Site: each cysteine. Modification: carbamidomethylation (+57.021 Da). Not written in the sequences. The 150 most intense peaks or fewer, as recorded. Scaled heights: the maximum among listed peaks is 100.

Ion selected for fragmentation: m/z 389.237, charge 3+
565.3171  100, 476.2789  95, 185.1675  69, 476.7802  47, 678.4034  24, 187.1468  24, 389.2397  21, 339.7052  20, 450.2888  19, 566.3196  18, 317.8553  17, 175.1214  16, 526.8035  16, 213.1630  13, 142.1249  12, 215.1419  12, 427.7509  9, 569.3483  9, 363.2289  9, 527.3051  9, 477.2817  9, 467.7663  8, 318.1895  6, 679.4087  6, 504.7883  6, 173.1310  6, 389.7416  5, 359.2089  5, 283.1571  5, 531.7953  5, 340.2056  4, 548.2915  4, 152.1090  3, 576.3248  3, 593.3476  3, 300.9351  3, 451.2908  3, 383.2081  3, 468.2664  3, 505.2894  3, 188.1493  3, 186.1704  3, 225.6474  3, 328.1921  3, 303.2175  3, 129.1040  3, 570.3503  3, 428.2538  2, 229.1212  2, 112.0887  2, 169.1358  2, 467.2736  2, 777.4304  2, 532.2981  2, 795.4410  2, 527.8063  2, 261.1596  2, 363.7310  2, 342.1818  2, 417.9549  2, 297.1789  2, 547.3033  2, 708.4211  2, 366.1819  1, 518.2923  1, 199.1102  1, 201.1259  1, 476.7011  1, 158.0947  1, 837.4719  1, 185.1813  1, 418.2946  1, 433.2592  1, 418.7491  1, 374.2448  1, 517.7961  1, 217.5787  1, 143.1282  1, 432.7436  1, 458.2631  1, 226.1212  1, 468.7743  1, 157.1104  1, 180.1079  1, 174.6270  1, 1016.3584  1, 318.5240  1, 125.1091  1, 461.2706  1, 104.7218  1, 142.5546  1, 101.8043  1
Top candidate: ITPERPLPSR 90%
Calculated monoisotopic mass: 1164.6615 Da | Backbone bonds with an ion: 7 of 9 | Protein: DEAD-box ATP-dependent RNA helicase CshA (cshA, A0AAW9JPV5) | Protein positions: 432-441 | Species: Carnobacterium maltaromaticum | Neutral mass: 1164.689 Da | Order taken from the database: P6-L7, P8-S9
What each peak is: y8(2+) at 476.2789; y8(2+) M+1 at 476.7802; a2 at 187.1468; y8(3+) at 317.8553; y1 at 175.1214; y9(2+) at 526.8035; b2 at 215.1419; y7(2+) at 427.7509; y5 at 569.3483; y6(2+) at 363.2289; y9(2+) M+1 at 527.3051; y8(2+) M+2 at 477.2817; y8-17(2+) at 467.7663; y8(3+) M+1 at 318.1895; y3 at 359.2089; internal-PERPL at 593.3476; internal-PER at 383.2081; y8-17(2+) M+1 at 468.2664; a2 M+1 at 188.1493; y5 M+1 at 570.3503; y7(2+) M+1 at 428.2538; immonium R-17 at 112.0887; y8-18(2+) at 467.2736; y9(2+) M+2 at 527.8063; y6(2+) M+1 at 363.7310; y3-17 at 342.1818; y6-17 at 708.4211; y9-17(2+) at 518.2923; y1-17 at 158.0947; y7-17 at 837.4719; y7-18(2+) at 418.7491; y9-18(2+) at 517.7961; y1-18 at 157.1104; y3(2+) at 180.1079; y8(3+) M+2 at 318.5240

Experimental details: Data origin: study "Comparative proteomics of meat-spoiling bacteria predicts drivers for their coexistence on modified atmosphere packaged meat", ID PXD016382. Recorded for this sample: material: bacterial cells; medium: meat simulation medium; time: exponential growth phase. The peptides come from proteins digested with trypsin. Tandem mass spectra were obtained on Q Exactive HF-X by means of HCD fragmentation.